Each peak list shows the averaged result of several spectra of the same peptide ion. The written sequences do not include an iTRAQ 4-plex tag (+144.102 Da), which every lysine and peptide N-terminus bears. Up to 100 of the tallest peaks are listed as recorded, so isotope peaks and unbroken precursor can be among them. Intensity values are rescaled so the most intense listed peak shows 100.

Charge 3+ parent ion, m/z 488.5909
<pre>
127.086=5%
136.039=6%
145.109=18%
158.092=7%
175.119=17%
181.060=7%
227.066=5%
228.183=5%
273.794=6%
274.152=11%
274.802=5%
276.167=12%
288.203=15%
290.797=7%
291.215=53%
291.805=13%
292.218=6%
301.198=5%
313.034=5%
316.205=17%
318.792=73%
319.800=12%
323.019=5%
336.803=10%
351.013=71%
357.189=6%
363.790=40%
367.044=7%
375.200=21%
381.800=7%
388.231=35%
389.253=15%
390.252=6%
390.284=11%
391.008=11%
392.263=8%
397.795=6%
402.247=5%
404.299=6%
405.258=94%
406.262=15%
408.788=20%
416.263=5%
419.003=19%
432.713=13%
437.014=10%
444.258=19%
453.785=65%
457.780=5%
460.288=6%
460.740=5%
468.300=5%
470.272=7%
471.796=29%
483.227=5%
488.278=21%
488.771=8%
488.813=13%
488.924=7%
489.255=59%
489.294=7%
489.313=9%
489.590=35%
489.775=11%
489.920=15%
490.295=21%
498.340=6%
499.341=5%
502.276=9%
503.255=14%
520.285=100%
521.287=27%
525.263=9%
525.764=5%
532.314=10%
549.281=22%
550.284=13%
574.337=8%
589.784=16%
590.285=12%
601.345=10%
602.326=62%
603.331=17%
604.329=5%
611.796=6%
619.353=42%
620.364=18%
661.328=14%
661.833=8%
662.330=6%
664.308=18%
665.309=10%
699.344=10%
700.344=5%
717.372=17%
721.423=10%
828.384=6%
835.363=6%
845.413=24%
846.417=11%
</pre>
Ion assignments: y3 at 520.285, y2 at 405.258, b4 at 602.326, y1 at 291.215, y4 at 619.353, y2-NH3 at 388.231, y3 isotope at 521.287, b6 at 845.413, b2 at 375.200, y4 isotope at 620.364, whole tag at 145.109, b4 isotope at 603.331, y2 isotope at 406.262, y3-NH3 at 503.255, b1 at 274.152, b6 isotope at 846.417, y4-H2O at 601.345, b5-NH3 at 699.344, y3-H2O at 502.276, a4 at 574.337, b3-H2O at 470.272, a3 at 460.288, b6-NH3 at 828.384, b2-H2O at 357.189, y1 isotope at 292.218, b5-NH3 isotope at 700.344, b4 2nd isotope at 604.329
Best hit: ETLNNEVDNK
Confidence in the match: confident, 99%
PTMs: only the fixed ones; Formula: C55[13C]6H102N16[15N]2O23; Calculated mass: 1462.7507 Da; Matched intensity: 38%; Backbone bonds with an ion: 7 of 9

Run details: Organism of origin: Plasmodium falciparum. Peptide fragmentation: HCD.